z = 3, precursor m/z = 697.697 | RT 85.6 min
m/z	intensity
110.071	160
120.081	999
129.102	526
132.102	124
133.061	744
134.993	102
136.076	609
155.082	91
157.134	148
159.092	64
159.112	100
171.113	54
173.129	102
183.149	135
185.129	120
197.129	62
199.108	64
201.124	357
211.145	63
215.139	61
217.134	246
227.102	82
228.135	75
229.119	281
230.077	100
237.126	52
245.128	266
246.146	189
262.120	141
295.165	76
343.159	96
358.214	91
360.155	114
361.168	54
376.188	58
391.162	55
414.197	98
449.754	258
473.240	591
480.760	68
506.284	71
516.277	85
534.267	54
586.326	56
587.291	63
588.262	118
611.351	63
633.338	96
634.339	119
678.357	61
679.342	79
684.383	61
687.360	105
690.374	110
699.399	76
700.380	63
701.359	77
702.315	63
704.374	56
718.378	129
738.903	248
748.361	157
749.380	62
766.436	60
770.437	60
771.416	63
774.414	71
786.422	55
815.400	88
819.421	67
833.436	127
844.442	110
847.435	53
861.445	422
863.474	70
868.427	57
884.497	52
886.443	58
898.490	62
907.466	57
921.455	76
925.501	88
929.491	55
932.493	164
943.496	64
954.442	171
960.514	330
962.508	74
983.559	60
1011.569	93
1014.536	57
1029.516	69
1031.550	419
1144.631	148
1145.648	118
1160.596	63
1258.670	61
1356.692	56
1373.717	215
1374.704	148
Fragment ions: 133.061 [y1 +N], 246.146 [y2 +L], 361.168 [y3 +D], 718.378 [y6 +PFI], 262.120 [b2 +FN], 534.267 [b5 +SGK], 633.338 [b6 +V], 748.361 [b7 +D], 861.445 [b8 +I], 960.514 [b9 +V], 480.760 [b9^2], 1031.550 [b10 +A], 516.277 [b10^2], 1144.631 [b11 +I], 1258.670 [b12 +N], 1373.717 [b13 +D], 687.360 [b13^2], 228.135 [y2-18], 229.119 [y2-17], 343.159 [y3-18], 700.380 [y6-18], 701.359 [y6-17], 815.400 [y7-18], 863.474 [y16-17^2], 943.496 [b9-17], 1014.536 [b10-17], 1356.692 [b13-17], 678.357 [b13-18^2], 358.214 [internal-PFI], 360.155 [internal-DPF], 376.188 [internal-FID], 414.197 [internal-AIND], 473.240 [internal-DPFI], 586.326 [internal-PFIDL], 120.081 [F immonium]
Best hit: FNSGKVDIVAINDPFIDLN
Confidence: very strong, 99%
Modifications: none; Monoisotopic mass: 2090.0684 Da; Explained intensity: 46%; Source protein: Glyceraldehyde-3-phosphate dehydrogenase (GAPDH, P04406); Residues: 23-41; Species: Homo sapiens; Residues whose order the peaks leave open: F1-N2, S3-K5, P14-I16

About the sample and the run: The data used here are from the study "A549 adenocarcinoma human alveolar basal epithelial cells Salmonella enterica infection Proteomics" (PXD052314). Species listed for the study: Escherichia coli and Homo sapiens. Conditions of this sample: strain: A549; material: cells. There was no protease digestion in this experiment. Instrument used: Orbitrap Exploris 480. Fragmentation used: HCD.